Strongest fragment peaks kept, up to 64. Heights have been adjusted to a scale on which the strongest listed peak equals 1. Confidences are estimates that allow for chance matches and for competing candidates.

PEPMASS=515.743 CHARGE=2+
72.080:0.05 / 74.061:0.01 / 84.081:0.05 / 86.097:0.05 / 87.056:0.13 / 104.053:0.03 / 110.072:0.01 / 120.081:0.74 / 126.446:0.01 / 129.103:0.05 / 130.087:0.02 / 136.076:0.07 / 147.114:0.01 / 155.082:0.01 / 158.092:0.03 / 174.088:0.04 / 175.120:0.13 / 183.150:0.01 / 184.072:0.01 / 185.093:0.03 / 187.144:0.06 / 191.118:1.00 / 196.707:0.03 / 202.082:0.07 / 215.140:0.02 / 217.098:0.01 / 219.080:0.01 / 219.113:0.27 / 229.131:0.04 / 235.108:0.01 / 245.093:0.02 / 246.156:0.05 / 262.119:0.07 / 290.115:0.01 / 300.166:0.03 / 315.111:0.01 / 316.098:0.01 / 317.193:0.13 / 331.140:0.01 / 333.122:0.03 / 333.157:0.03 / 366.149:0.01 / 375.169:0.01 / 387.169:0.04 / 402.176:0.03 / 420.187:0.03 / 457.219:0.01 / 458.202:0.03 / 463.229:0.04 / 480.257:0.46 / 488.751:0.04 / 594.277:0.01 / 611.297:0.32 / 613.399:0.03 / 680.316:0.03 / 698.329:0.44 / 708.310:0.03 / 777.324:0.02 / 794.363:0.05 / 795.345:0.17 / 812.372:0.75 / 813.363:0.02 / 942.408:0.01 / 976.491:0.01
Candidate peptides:
1) AFNSMYAAR (99%)
PTMs: none
Chemical formula: C45H67N13O13S
Monoisotopic mass: 1029.4702 Da
Explained intensity: 88%
Bond coverage: 7 of 8
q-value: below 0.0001
Source protein: STI1 domain-containing protein (SMACR_01394, A0A8S8ZUE7)
Taxon: Sordaria macrospora
Marked peaks: immonium N (87.056); immonium M (104.053); immonium F (120.081); immonium Y (136.076); y_1-NH3 (158.092); int NS-CO (174.088); y_1 (175.120); int NS-H2O (184.072); a_2 (191.118); int NS (202.082); int SM (219.080); b_2 (219.113); y_2-NH3 (229.131); int YA (235.108); y_2 (246.156); int FN (262.119); y_3-NH3 (300.166); int NSM-H2O (315.111); y_3 (317.193); int NSM (333.122); b_3 (333.157); int MYA (366.149); b_4-H2O (402.176); b_4 (420.187); y_4-NH3 (463.229); y_4 (480.257); y_5-NH3 (594.277); y_5 (611.297); y_6-H2O (680.316); y_6 (698.329); y_7-H2O (794.363); y_7-NH3 (795.345); y_7 (812.372); y_8-NH3 (942.408)

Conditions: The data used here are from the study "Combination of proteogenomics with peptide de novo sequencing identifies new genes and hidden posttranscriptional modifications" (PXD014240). The sample derives from Sordaria macrospora. The sample: strain: R19027 (wild type); genotype: wild type; genome: PRJNA391581; material: mycelium; time: 7 days; medium: BMM liquid medium; method: trypsin digestion, pH 8. Digestion enzyme: trypsin.